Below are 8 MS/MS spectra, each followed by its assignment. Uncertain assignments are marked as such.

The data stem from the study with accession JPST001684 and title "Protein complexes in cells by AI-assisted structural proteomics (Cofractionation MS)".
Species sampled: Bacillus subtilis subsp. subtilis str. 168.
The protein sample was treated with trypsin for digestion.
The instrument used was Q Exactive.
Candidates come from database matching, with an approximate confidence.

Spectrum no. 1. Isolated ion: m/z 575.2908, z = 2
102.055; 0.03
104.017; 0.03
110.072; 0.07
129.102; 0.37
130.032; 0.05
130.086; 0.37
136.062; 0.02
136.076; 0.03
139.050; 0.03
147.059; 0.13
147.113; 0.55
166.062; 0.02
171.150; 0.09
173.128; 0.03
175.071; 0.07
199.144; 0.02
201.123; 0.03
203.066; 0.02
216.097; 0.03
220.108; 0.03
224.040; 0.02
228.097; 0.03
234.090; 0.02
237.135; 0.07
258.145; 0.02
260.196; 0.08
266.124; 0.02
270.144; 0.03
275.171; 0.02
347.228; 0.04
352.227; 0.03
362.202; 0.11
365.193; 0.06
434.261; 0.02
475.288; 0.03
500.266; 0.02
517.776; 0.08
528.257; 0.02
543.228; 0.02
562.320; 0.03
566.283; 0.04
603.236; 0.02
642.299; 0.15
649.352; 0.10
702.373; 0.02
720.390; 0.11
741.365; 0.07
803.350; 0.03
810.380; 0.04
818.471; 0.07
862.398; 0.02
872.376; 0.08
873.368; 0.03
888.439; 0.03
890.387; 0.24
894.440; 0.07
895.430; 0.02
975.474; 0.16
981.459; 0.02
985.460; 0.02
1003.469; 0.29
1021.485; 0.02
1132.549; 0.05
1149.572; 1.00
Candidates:
* DSEDRLSSLK | secure, 99%
Intensity explained: 65%
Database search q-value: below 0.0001
Protein's organism: Bacillus subtilis
Order not fixed by the main ion series: none
Matched peaks:
102.055; 0.03 <imm E>
104.017; 0.03 <none>
110.072; 0.07 <none>
129.102; 0.37 <y1-H2O>
130.032; 0.05 <none>
130.086; 0.37 <y1-NH3>
136.062; 0.02 <none>
136.076; 0.03 <none>
139.050; 0.03 <none>
147.059; 0.13 <none>
147.113; 0.55 <y1>
166.062; 0.02 <none>
171.150; 0.09 <none>
173.128; 0.03 <none>
175.071; 0.07 <a2>
199.144; 0.02 <none>
201.123; 0.03 <none>
203.066; 0.02 <b2>
216.097; 0.03 <none>
220.108; 0.03 <none>
224.040; 0.02 <none>
228.097; 0.03 <none>
234.090; 0.02 <none>
237.135; 0.07 <none>
258.145; 0.02 <none>
260.196; 0.08 <y2>
266.124; 0.02 <none>
270.144; 0.03 <none>
275.171; 0.02 <none>
347.228; 0.04 <y3>
352.227; 0.03 <y6²⁺>
362.202; 0.11 <none>
365.193; 0.06 <none>
434.261; 0.02 <y4>
475.288; 0.03 <none>
500.266; 0.02 <none>
517.776; 0.08 <y9²⁺>
528.257; 0.02 <none>
543.228; 0.02 <none>
562.320; 0.03 <none>
566.283; 0.04 <p-H2O²⁺>
603.236; 0.02 <b5>
642.299; 0.15 <none>
649.352; 0.10 <none>
702.373; 0.02 <none>
720.390; 0.11 <none>
741.365; 0.07 <none>
803.350; 0.03 <b7>
810.380; 0.04 <none>
818.471; 0.07 <y7>
862.398; 0.02 <none>
872.376; 0.08 <b8-H2O>
873.368; 0.03 <none>
888.439; 0.03 <none>
890.387; 0.24 <b8>
894.440; 0.07 <none>
895.430; 0.02 <none>
975.474; 0.16 <a9>
981.459; 0.02 <none>
985.460; 0.02 <b9-H2O>
1003.469; 0.29 <b9>
1021.485; 0.02 <none>
1132.549; 0.05 <none>
1149.572; 1.00 <p>

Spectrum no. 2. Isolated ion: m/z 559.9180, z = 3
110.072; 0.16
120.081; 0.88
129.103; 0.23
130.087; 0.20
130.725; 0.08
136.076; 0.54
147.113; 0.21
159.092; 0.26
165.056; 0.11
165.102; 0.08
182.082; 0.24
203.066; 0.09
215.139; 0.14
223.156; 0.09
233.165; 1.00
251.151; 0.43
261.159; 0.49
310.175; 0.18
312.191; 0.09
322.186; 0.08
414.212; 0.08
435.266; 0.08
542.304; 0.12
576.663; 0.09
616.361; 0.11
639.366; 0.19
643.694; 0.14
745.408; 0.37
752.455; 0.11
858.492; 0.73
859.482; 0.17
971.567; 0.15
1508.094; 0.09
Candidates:
* HIALTM(ox)DNMGDANMK | uncertain, 40%
* HIALTMDNM(ox)GDANMK | outside chance, 35%
* HIALTMDNMGDANM(ox)K | outside chance, 10%
Protein's organism: Bacillus subtilis
Matched peaks, assuming the first:
110.072; 0.16 <imm H>
120.081; 0.88 <none>
129.103; 0.23 <y1-H2O>
130.087; 0.20 <y1-NH3>
130.725; 0.08 <none>
136.076; 0.54 <none>
147.113; 0.21 <y1>
159.092; 0.26 <none>
165.056; 0.11 <none>
165.102; 0.08 <none>
182.082; 0.24 <none>
203.066; 0.09 <none>
215.139; 0.14 <none>
223.156; 0.09 <a2>
233.165; 1.00 <none>
251.151; 0.43 <b2>
261.159; 0.49 <none>
310.175; 0.18 <none>
312.191; 0.09 <none>
322.186; 0.08 <b3>
414.212; 0.08 <none>
435.266; 0.08 <b4>
542.304; 0.12 <none>
576.663; 0.09 <none>
616.361; 0.11 <none>
639.366; 0.19 <none>
643.694; 0.14 <none>
745.408; 0.37 <none>
752.455; 0.11 <none>
858.492; 0.73 <none>
859.482; 0.17 <none>
971.567; 0.15 <none>
1508.094; 0.09 <none>

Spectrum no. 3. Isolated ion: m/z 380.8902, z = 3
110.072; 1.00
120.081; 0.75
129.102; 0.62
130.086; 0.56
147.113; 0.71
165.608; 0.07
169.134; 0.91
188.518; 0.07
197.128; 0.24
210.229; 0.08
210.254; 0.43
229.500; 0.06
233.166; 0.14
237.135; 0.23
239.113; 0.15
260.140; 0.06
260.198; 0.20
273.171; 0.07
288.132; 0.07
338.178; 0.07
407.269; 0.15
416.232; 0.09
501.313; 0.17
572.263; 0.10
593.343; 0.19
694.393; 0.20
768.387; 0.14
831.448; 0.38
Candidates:
* IPVHTWFIK | secure, 99%
Intensity explained: 85%
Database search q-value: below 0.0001
Protein's organism: Bacillus subtilis
Order not fixed by the main ion series: I1-V3
Matched peaks:
110.072; 1.00 <imm H>
120.081; 0.75 <imm F>
129.102; 0.62 <y1-H2O>
130.086; 0.56 <y1-NH3>
147.113; 0.71 <y1>
165.608; 0.07 <none>
169.134; 0.91 <int PV-CO>
188.518; 0.07 <none>
197.128; 0.24 <int PV>
210.229; 0.08 <none>
210.254; 0.43 <none>
229.500; 0.06 <none>
233.166; 0.14 <none>
237.135; 0.23 <int VH>
239.113; 0.15 <int HT>
260.140; 0.06 <int TW-CO>
260.198; 0.20 <y2>
273.171; 0.07 <none>
288.132; 0.07 <int TW>
338.178; 0.07 <none>
407.269; 0.15 <y3>
416.232; 0.09 <y6²⁺>
501.313; 0.17 <none>
572.263; 0.10 <int HTWF>
593.343; 0.19 <y4>
694.393; 0.20 <y5>
768.387; 0.14 <int PVHTWF>
831.448; 0.38 <y6>

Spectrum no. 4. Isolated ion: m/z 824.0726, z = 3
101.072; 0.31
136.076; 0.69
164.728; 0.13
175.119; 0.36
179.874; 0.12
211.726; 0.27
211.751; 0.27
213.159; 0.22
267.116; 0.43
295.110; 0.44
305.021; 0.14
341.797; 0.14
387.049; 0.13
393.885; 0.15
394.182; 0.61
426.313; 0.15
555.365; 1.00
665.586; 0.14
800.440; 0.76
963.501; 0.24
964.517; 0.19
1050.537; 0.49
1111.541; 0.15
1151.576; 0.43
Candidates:
* MYVLQQLEDAQTSYNMPAVLR | probable, 90%
Intensity explained: 75%
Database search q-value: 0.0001
Protein's organism: Bacillus subtilis
Order not fixed by the main ion series: M1-Y2, L4-Q11, N15-M16, P17-L20
Matched peaks:
101.072; 0.31 <imm Q>
136.076; 0.69 <imm Y>
164.728; 0.13 <none>
175.119; 0.36 <y1>
179.874; 0.12 <none>
211.726; 0.27 <none>
211.751; 0.27 <none>
213.159; 0.22 <int VL>
267.116; 0.43 <a2>
295.110; 0.44 <b2>
305.021; 0.14 <none>
341.797; 0.14 <none>
387.049; 0.13 <none>
393.885; 0.15 <none>
394.182; 0.61 <b3>
426.313; 0.15 <none>
555.365; 1.00 <y5>
665.586; 0.14 <none>
800.440; 0.76 <y7>
963.501; 0.24 <y8>
964.517; 0.19 <none>
1050.537; 0.49 <y9>
1111.541; 0.15 <none>
1151.576; 0.43 <y10>

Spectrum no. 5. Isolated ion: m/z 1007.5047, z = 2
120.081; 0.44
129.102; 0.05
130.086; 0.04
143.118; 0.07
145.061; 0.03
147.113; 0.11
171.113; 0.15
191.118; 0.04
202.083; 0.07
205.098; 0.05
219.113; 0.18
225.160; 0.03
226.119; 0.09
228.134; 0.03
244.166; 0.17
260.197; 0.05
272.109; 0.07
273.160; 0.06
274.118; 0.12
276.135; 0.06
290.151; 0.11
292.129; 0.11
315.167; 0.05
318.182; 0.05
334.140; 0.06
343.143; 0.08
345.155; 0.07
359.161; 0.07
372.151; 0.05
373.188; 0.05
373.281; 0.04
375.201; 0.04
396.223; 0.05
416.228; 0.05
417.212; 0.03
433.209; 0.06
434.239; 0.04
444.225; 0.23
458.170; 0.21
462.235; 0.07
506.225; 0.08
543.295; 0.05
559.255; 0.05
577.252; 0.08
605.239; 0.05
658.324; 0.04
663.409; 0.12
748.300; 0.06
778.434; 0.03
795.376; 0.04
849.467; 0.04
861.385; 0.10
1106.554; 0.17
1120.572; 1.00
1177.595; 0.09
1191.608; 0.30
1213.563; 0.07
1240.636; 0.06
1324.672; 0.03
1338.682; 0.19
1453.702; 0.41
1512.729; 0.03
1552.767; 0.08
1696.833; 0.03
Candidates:
* VAFGSIDFAPC[+71.0371]ADFELLK | probable, 90%
Protein's organism: Bacillus subtilis
Matched peaks:
120.081; 0.44 <imm F>
129.102; 0.05 <y1-H2O>
130.086; 0.04 <y1-NH3>
143.118; 0.07 <a2>
145.061; 0.03 <none>
147.113; 0.11 <y1>
171.113; 0.15 <b2>
191.118; 0.04 <none>
202.083; 0.07 <none>
205.098; 0.05 <none>
219.113; 0.18 <none>
225.160; 0.03 <none>
226.119; 0.09 <none>
228.134; 0.03 <none>
244.166; 0.17 <none>
260.197; 0.05 <y2>
272.109; 0.07 <none>
273.160; 0.06 <none>
274.118; 0.12 <int FGS-H2O>
276.135; 0.06 <int AFG>
290.151; 0.11 <none>
292.129; 0.11 <int FGS>
315.167; 0.05 <none>
318.182; 0.05 <b3>
334.140; 0.06 <int DFA>
343.143; 0.08 <int APC[+71.0371]>
345.155; 0.07 <none>
359.161; 0.07 <none>
372.151; 0.05 <none>
373.188; 0.05 <none>
373.281; 0.04 <y3>
375.201; 0.04 <b4>
396.223; 0.05 <none>
416.228; 0.05 <none>
417.212; 0.03 <none>
433.209; 0.06 <none>
434.239; 0.04 <a5>
444.225; 0.23 <b5-H2O>
458.170; 0.21 <int PC[+71.0371]AD>
462.235; 0.07 <b5>
506.225; 0.08 <none>
543.295; 0.05 <none>
559.255; 0.05 <none>
577.252; 0.08 <none>
605.239; 0.05 <int PC[+71.0371]ADF>
658.324; 0.04 <none>
663.409; 0.12 <none>
748.300; 0.06 <none>
778.434; 0.03 <none>
795.376; 0.04 <none>
849.467; 0.04 <none>
861.385; 0.10 <none>
1106.554; 0.17 <y9>
1120.572; 1.00 <none>
1177.595; 0.09 <y10>
1191.608; 0.30 <none>
1213.563; 0.07 <none>
1240.636; 0.06 <none>
1324.672; 0.03 <y11>
1338.682; 0.19 <none>
1453.702; 0.41 <none>
1512.729; 0.03 <none>
1552.767; 0.08 <y13>
1696.833; 0.03 <y15>

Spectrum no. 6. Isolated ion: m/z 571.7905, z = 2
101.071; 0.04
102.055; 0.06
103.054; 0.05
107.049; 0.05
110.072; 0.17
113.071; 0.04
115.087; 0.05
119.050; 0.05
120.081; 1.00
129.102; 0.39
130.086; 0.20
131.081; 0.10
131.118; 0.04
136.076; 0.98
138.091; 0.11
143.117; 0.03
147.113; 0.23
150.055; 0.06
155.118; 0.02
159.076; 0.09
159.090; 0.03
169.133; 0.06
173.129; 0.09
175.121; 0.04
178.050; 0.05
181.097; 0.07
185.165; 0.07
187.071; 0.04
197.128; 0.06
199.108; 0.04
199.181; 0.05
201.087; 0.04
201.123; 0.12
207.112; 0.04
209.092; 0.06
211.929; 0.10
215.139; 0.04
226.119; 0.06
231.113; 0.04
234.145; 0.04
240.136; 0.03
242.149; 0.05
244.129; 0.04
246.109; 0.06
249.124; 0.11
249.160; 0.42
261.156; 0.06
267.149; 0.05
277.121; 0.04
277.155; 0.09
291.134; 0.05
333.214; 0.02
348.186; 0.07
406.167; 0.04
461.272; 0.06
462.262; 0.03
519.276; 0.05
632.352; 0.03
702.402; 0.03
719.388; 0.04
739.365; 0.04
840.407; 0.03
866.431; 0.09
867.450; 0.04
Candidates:
* EFFSIGEVSK | secure, 99%
Intensity explained: 35%
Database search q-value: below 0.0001
Protein's organism: Bacillus subtilis
Order not fixed by the main ion series: E1-F2
Matched peaks:
101.071; 0.04 <none>
102.055; 0.06 <a1>
103.054; 0.05 <none>
107.049; 0.05 <none>
110.072; 0.17 <none>
113.071; 0.04 <none>
115.087; 0.05 <none>
119.050; 0.05 <none>
120.081; 1.00 <imm F>
129.102; 0.39 <y1-H2O>
130.086; 0.20 <y1-NH3>
131.081; 0.10 <none>
131.118; 0.04 <none>
136.076; 0.98 <none>
138.091; 0.11 <none>
143.117; 0.03 <none>
147.113; 0.23 <y1>
150.055; 0.06 <none>
155.118; 0.02 <none>
159.076; 0.09 <none>
159.090; 0.03 <none>
169.133; 0.06 <none>
173.129; 0.09 <none>
175.121; 0.04 <none>
178.050; 0.05 <none>
181.097; 0.07 <none>
185.165; 0.07 <none>
187.071; 0.04 <none>
197.128; 0.06 <none>
199.108; 0.04 <none>
199.181; 0.05 <none>
201.087; 0.04 <none>
201.123; 0.12 <none>
207.112; 0.04 <none>
209.092; 0.06 <none>
211.929; 0.10 <none>
215.139; 0.04 <none>
226.119; 0.06 <none>
231.113; 0.04 <none>
234.145; 0.04 <y2>
240.136; 0.03 <none>
242.149; 0.05 <none>
244.129; 0.04 <none>
246.109; 0.06 <none>
249.124; 0.11 <a2>
249.160; 0.42 <none>
261.156; 0.06 <none>
267.149; 0.05 <none>
277.121; 0.04 <b2>
277.155; 0.09 <none>
291.134; 0.05 <none>
333.214; 0.02 <y3>
348.186; 0.07 <none>
406.167; 0.04 <none>
461.272; 0.06 <none>
462.262; 0.03 <y4>
519.276; 0.05 <y5>
632.352; 0.03 <y6>
702.402; 0.03 <none>
719.388; 0.04 <y7>
739.365; 0.04 <none>
840.407; 0.03 <none>
866.431; 0.09 <none>
867.450; 0.04 <none>

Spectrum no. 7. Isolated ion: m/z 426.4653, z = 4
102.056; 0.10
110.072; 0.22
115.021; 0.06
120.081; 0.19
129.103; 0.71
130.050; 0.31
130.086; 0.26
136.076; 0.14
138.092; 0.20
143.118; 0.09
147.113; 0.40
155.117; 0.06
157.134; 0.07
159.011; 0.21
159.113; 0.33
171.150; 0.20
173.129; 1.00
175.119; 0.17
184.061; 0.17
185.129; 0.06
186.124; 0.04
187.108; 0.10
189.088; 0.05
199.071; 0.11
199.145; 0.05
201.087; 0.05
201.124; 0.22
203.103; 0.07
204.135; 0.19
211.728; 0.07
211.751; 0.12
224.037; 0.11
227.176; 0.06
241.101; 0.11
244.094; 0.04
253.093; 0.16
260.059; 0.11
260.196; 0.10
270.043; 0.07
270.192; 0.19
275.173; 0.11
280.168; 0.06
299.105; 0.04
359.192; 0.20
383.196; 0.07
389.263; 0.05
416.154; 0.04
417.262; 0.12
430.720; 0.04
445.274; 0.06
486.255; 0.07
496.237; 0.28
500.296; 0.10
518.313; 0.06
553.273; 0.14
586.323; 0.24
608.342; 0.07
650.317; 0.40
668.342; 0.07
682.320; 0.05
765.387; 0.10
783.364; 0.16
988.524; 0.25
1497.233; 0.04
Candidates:
* RLFTSESVTEGHPDK | secure, 99%
Intensity explained: 30%
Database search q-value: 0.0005
Protein's organism: Bacillus subtilis
Order not fixed by the main ion series: R1-L2, S5-V8, G11-H12, P13-D14
Matched peaks:
102.056; 0.10 <imm E>
110.072; 0.22 <imm H>
115.021; 0.06 <none>
120.081; 0.19 <imm F>
129.103; 0.71 <y1-H2O>
130.050; 0.31 <none>
130.086; 0.26 <y1-NH3>
136.076; 0.14 <none>
138.092; 0.20 <none>
143.118; 0.09 <none>
147.113; 0.40 <y1>
155.117; 0.06 <none>
157.134; 0.07 <none>
159.011; 0.21 <none>
159.113; 0.33 <none>
171.150; 0.20 <none>
173.129; 1.00 <none>
175.119; 0.17 <none>
184.061; 0.17 <none>
185.129; 0.06 <none>
186.124; 0.04 <none>
187.108; 0.10 <none>
189.088; 0.05 <none>
199.071; 0.11 <none>
199.145; 0.05 <none>
201.087; 0.05 <none>
201.124; 0.22 <none>
203.103; 0.07 <none>
204.135; 0.19 <none>
211.728; 0.07 <none>
211.751; 0.12 <none>
224.037; 0.11 <none>
227.176; 0.06 <none>
241.101; 0.11 <none>
244.094; 0.04 <none>
253.093; 0.16 <none>
260.059; 0.11 <none>
260.196; 0.10 <none>
270.043; 0.07 <none>
270.192; 0.19 <b2>
275.173; 0.11 <none>
280.168; 0.06 <none>
299.105; 0.04 <none>
359.192; 0.20 <y3>
383.196; 0.07 <none>
389.263; 0.05 <a3>
416.154; 0.04 <none>
417.262; 0.12 <b3>
430.720; 0.04 <none>
445.274; 0.06 <none>
486.255; 0.07 <none>
496.237; 0.28 <none>
500.296; 0.10 <b4-H2O>
518.313; 0.06 <b4>
553.273; 0.14 <y5>
586.323; 0.24 <none>
608.342; 0.07 <none>
650.317; 0.40 <none>
668.342; 0.07 <none>
682.320; 0.05 <y6>
765.387; 0.10 <none>
783.364; 0.16 <y7>
988.524; 0.25 <none>
1497.233; 0.04 <none>

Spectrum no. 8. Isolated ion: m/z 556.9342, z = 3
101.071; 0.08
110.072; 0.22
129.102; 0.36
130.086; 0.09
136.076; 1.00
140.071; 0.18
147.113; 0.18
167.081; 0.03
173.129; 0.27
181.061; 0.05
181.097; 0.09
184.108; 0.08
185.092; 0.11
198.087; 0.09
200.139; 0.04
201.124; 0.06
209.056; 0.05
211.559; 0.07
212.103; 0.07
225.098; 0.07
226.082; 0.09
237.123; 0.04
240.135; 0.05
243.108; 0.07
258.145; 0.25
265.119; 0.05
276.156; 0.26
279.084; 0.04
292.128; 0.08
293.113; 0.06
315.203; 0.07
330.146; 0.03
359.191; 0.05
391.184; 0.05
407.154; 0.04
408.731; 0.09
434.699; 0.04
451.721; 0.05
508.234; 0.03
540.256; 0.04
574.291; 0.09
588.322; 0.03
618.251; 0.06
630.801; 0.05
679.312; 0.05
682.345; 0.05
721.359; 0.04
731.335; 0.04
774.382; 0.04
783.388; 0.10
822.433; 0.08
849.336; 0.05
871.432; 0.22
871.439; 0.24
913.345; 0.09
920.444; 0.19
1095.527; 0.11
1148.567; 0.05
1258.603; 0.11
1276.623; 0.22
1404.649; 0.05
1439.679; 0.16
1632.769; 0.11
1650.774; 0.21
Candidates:
* QTYENIHTYKDEK | secure, 99%
Intensity explained: 55%
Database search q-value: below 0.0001
Protein's organism: Bacillus subtilis
Order not fixed by the main ion series: Q1-T2, N5-I6, Y9-K10
Matched peaks:
101.071; 0.08 <a1>
110.072; 0.22 <imm H>
129.102; 0.36 <y1-H2O>
130.086; 0.09 <y1-NH3>
136.076; 1.00 <imm Y>
140.071; 0.18 <none>
147.113; 0.18 <y1>
167.081; 0.03 <none>
173.129; 0.27 <none>
181.061; 0.05 <none>
181.097; 0.09 <none>
184.108; 0.08 <none>
185.092; 0.11 <none>
198.087; 0.09 <none>
200.139; 0.04 <none>
201.124; 0.06 <none>
209.056; 0.05 <none>
211.559; 0.07 <none>
212.103; 0.07 <b2-H2O>
225.098; 0.07 <none>
226.082; 0.09 <none>
237.123; 0.04 <int TY-CO>
240.135; 0.05 <none>
243.108; 0.07 <none>
258.145; 0.25 <y2-H2O>
265.119; 0.05 <int TY>
276.156; 0.26 <y2>
279.084; 0.04 <none>
292.128; 0.08 <none>
293.113; 0.06 <int YE>
315.203; 0.07 <none>
330.146; 0.03 <none>
359.191; 0.05 <none>
391.184; 0.05 <y3>
407.154; 0.04 <int YEN>
408.731; 0.09 <none>
434.699; 0.04 <b7-H2O²⁺>
451.721; 0.05 <y7-H2O²⁺>
508.234; 0.03 <none>
540.256; 0.04 <none>
574.291; 0.09 <y9²⁺>
588.322; 0.03 <none>
618.251; 0.06 <b5-H2O>
630.801; 0.05 <b10-H2O²⁺>
679.312; 0.05 <none>
682.345; 0.05 <y5>
721.359; 0.04 <none>
731.335; 0.04 <b6-H2O>
774.382; 0.04 <none>
783.388; 0.10 <y6>
822.433; 0.08 <none>
849.336; 0.05 <none>
871.432; 0.22 <none>
871.439; 0.24 <none>
913.345; 0.09 <none>
920.444; 0.19 <y7>
1095.527; 0.11 <none>
1148.567; 0.05 <none>
1258.603; 0.11 <y10-H2O>
1276.623; 0.22 <y10>
1404.649; 0.05 <none>
1439.679; 0.16 <y11>
1632.769; 0.11 <none>
1650.774; 0.21 <none>